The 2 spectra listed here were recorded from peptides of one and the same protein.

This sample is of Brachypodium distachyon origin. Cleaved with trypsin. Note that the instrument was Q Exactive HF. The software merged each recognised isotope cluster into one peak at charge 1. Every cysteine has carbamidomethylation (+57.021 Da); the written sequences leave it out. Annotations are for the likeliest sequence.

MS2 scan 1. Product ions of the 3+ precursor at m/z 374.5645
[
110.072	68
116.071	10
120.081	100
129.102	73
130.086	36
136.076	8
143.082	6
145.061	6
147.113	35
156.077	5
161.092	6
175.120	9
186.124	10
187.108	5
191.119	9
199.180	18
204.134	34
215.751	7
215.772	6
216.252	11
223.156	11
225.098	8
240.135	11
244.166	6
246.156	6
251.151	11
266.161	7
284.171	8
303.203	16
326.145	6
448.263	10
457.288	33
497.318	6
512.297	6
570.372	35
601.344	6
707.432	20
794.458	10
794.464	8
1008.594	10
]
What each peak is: y1 +K (147.113), y2 +P (244.166), y4 +GR (457.288), y5 +L (570.372), y6 +H (707.432), y7 +S (794.464), y8^2 +T (448.263), y9 +L (1008.594), y1-18 (129.102), y1-17 (130.086), a2 (199.180), int(TSH) (326.145), imm(H) (110.072)
Top candidate: ILTSHLGRPK
Certainty: firm
Lower-ranked matches: nothing close

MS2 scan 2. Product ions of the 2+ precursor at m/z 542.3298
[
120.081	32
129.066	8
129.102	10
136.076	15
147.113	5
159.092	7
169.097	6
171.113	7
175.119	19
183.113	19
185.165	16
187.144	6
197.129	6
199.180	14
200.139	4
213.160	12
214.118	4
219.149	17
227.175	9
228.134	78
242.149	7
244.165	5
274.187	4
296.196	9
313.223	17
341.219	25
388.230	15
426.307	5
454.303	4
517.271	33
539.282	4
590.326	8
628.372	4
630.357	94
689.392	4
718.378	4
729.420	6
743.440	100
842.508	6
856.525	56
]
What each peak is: y1 +R (175.119), y2 +V (274.187), y3 +N (388.230), y4 +E (517.271), y5 +L (630.357), y6 +L (743.440), y7 +L (856.525), b2 +GA (129.066), b3 +V (228.134), b4 +L (341.219), b5 +L (454.303), a3 (200.139), a4 (313.223), a5 (426.307), int(AV) (171.113), int(VL-28) (185.165), int(LL-28) (199.180), int(VL) (213.160), int(NV) (214.118), int(LL) (227.175)
Top candidate: GAVLLLENVR
Certainty: firm
Lower-ranked matches: nothing close

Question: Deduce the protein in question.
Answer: Phosphoglycerate kinase (LOC100831948, I1HI25).

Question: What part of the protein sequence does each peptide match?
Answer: ILTSHLGRPK (133-142), GAVLLLENVR (186-195).

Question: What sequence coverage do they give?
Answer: That is 20 of 485 residues, so 4%.